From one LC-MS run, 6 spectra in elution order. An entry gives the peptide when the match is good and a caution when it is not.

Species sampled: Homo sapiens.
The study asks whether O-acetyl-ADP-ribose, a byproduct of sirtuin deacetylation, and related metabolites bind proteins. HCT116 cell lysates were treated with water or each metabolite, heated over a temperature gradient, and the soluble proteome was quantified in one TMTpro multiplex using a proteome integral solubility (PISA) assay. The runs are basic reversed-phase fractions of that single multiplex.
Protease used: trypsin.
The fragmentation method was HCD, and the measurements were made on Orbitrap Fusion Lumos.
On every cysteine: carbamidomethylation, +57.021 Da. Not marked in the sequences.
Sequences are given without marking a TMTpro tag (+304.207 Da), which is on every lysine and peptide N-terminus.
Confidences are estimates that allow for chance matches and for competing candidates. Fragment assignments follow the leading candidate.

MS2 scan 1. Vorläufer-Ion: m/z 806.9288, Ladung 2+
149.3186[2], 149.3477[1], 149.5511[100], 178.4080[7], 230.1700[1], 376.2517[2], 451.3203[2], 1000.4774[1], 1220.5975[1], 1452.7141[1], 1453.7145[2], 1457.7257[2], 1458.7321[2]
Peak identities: y1+ (451.3203) | b1+ (376.2517) | y6-NH3+ (1220.5975)
Call: AW(+15.99)EEYYK [0.35]

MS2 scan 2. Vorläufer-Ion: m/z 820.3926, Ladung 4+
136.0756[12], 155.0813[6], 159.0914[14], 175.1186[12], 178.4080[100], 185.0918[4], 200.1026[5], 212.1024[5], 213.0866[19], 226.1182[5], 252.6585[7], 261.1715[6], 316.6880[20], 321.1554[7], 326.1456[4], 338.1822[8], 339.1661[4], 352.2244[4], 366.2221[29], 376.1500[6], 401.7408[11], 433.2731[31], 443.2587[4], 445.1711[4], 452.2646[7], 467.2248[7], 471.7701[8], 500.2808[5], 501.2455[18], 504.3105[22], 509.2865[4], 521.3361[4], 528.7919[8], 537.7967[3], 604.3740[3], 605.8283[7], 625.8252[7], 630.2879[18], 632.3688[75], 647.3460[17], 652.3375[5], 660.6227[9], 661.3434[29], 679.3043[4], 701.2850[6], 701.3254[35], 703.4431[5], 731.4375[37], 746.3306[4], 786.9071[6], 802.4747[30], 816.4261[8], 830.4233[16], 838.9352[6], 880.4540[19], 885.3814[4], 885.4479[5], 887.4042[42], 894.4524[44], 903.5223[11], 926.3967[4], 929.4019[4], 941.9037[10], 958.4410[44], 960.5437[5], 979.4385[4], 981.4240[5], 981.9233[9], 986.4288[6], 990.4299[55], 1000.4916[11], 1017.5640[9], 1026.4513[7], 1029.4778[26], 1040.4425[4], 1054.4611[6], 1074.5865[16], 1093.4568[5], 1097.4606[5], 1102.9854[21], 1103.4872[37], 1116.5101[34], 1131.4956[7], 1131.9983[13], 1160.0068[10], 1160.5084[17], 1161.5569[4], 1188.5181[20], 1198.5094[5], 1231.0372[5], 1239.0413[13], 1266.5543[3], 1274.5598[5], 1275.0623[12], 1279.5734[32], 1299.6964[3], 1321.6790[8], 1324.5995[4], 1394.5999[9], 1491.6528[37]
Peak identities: no ion series assigned
Call: no confident match

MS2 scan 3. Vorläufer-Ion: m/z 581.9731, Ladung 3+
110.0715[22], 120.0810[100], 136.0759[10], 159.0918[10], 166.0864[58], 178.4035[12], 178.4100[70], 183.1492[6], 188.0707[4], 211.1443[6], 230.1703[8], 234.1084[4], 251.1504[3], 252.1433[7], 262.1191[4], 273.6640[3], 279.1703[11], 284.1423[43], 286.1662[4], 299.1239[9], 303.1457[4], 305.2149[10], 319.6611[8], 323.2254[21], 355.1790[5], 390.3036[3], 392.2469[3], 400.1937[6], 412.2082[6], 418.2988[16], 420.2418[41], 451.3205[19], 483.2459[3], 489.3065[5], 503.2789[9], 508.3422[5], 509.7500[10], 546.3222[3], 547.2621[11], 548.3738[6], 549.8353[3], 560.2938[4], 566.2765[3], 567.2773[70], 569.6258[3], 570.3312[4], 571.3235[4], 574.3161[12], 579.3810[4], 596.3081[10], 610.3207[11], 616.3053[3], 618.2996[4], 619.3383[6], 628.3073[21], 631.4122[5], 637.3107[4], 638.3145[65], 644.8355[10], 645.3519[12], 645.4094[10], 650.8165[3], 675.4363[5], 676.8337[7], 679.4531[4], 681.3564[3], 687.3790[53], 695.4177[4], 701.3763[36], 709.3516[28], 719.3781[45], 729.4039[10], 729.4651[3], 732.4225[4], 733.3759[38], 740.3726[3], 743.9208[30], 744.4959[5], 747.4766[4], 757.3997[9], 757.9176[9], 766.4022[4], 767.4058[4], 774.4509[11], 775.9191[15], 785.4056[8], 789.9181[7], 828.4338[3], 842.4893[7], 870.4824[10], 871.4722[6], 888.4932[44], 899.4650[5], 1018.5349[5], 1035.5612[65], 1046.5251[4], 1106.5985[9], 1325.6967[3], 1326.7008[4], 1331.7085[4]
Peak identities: y1+ (166.0864) | y2+ (279.1703) | y4+ (489.3065) | y5+ (645.4094) | y6+ (774.4509) | y7+ (888.4932) | y8+ (1035.5612) | y9+ (1106.5985) | b1+ (420.2418) | b2+ (567.2773) | b3+ (638.3145) | b4+ (709.3516) | b8++ (628.3073) | b9++ (676.8337) | b10++ (733.3759) | b11++ (789.9181) | y7-H2O+ (870.4824) | y7-NH3+ (871.4722) | y8-NH3+ (1018.5349) | b2-CH4SO+ (503.2789) | b3-CH4SO+ (574.3161) | b4-CH4SO+ (645.3519) | a3+ (610.3207) | a4+ (681.3564) | internal-PI-CO (183.1492) | internal-PI (211.1443) | internal-FN (262.1191) | internal-NER (400.1937) | internal-FNER (547.2621) | imm(F) (120.0810) | cleaved tag (305.2149)
Call: DM(+15.99)AAFNERPIIF [0.99]
Mods: oxidation on M2 | Share of listed intensity explained: 51% | Cleavages seen: 11 of 11

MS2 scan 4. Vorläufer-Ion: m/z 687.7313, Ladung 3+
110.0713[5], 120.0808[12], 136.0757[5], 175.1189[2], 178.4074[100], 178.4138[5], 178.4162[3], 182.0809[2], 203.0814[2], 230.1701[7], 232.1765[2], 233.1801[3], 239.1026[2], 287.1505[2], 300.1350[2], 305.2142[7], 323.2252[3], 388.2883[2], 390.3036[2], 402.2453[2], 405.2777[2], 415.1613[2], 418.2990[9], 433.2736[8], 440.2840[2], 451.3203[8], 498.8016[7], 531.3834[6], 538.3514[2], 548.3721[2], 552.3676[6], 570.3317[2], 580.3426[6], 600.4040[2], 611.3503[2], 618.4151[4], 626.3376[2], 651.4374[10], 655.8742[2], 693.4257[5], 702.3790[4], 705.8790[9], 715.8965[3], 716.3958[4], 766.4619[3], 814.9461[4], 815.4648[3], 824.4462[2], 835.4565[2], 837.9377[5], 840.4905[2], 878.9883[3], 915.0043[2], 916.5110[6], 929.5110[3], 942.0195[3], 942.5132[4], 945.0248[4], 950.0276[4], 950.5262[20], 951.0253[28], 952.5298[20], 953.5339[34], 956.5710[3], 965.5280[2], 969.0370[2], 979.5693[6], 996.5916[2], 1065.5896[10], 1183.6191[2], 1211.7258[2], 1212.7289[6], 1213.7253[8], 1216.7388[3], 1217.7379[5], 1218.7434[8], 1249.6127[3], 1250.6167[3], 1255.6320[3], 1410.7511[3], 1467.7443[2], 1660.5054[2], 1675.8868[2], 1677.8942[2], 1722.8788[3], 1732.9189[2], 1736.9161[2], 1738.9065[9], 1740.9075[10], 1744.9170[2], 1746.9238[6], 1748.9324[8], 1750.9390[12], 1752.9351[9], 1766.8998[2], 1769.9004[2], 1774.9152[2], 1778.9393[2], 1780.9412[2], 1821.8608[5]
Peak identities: y1+ (451.3203) | y2+ (552.3676) | y3+ (651.4374) | y4+ (766.4619) | y6+ (1065.5896) | y7++ (611.3503) | b1+ (433.2736) | b2+ (580.3426) | b3+ (693.4257) | b4+ (840.4905) | b5+ (996.5916) | b5++ (498.8016) | b8+ (1410.7511) | b8++ (705.8790) | y5-H2O+ (950.5262) | b5-NH3+ (979.5693) | a1+ (405.2777) | internal-PW(+15.99)D (415.1613) | imm(F) (120.0808) | cleaved tag (305.2142)
Call: QFLFRPW(+15.99)DVTK [0.70] / QFLFRP(+15.99)WDVTK [0.05]
Localization is not certain.

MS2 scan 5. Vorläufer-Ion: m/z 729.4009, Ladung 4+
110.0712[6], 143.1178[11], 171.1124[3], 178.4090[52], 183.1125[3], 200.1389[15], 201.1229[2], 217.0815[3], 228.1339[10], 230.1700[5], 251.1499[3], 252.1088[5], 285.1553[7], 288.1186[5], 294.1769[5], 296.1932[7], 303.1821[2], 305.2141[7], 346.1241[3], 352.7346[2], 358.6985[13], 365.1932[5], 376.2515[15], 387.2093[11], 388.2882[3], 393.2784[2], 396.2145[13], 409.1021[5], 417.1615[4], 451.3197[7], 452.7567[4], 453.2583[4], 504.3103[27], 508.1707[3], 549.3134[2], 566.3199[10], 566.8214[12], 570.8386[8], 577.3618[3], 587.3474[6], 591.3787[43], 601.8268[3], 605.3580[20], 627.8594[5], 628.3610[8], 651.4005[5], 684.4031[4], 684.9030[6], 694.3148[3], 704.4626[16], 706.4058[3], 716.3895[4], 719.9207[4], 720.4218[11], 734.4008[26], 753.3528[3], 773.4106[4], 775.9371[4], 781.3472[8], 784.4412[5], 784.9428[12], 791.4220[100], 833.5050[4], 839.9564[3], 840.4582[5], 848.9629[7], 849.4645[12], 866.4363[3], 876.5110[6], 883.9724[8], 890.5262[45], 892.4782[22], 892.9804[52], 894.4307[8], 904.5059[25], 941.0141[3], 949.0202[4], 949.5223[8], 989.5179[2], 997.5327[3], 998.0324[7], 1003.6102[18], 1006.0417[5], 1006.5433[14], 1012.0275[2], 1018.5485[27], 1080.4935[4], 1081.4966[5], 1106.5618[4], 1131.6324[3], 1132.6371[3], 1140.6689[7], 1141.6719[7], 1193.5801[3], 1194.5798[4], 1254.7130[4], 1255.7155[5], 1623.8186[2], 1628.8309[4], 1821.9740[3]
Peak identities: y1+ (451.3197) | y3+ (591.3787) | y3++ (296.1932) | y4+ (704.4626) | y4++ (352.7346) | y5+ (833.5050) | y6+ (890.5262) | y7+ (1003.6102) | y8+ (1140.6689) | y8++ (570.8386) | y9+ (1254.7130) | y9++ (627.8594) | y10++ (684.4031) | y11++ (719.9207) | y12++ (784.4412) | y13++ (848.9629) | y14++ (892.4782) | y15++ (949.0202) | y16++ (1006.0417) | b1+ (376.2515) | b2+ (504.3103) | b3+ (605.3580) | b4+ (734.4008) | b5+ (791.4220) | b6+ (904.5059) | b7+ (1018.5485) | b8+ (1131.6324) | y13-H2O++ (839.9564) | y14-NH3++ (883.9724) | y16-NH3++ (997.5327) | b3-H2O+ (587.3474) | b4-H2O+ (716.3895) | b5-H2O+ (773.4106) | a3+ (577.3618) | a4+ (706.4058) | a6+ (876.5110) | internal-GI-CO (143.1178) | internal-GI (171.1124) | internal-IS-H2O (183.1125) | internal-IN-CO (200.1389) | internal-IS (201.1229) | internal-SE (217.0815) | internal-IN (228.1339) | internal-HL (251.1499) | internal-NH (252.1088) | internal-GIN (285.1553) | internal-TEG (288.1186) | internal-SEE (346.1241) | internal-LNH (365.1932) | internal-SEEA (417.1615) | imm(H) (110.0712) | cleaved tag (305.2141) | y13-H2O++ M+1 (840.4582) | y13++ M+1 (849.4645) | y15++ M+1 (949.5223) | b8+ M+1 (1132.6371) | y8+ M+1 (1141.6719) | y9+ M+1 (1255.7155)
Call: AQTEGINISEEALNHLGEIGT(-18.01)K [0.90]
Mods: dehydration on T21 | Share of listed intensity explained: 66% | Cleavages seen: 20 of 21

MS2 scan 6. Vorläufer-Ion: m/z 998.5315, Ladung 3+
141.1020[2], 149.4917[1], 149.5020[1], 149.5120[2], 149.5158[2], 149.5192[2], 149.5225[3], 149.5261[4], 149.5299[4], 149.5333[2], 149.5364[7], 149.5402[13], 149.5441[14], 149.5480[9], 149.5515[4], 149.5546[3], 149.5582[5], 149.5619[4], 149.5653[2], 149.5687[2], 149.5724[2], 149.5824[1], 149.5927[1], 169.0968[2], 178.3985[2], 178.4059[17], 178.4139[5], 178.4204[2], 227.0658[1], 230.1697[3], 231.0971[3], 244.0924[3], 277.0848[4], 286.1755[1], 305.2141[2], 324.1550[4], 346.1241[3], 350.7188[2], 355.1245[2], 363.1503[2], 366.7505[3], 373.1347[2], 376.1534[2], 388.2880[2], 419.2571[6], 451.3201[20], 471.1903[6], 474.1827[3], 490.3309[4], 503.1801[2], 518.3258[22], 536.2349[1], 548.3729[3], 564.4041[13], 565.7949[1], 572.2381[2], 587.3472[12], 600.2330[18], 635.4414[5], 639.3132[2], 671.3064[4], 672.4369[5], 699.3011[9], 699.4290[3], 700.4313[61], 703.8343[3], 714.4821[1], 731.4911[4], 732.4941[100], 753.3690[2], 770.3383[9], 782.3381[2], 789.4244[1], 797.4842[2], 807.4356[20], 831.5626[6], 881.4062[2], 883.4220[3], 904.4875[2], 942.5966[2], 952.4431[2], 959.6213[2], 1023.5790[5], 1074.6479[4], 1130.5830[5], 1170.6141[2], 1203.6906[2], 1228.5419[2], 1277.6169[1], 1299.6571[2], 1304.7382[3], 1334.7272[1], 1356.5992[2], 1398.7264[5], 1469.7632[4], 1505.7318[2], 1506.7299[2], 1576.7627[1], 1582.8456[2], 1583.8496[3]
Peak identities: no ion series assigned
Call: no confident match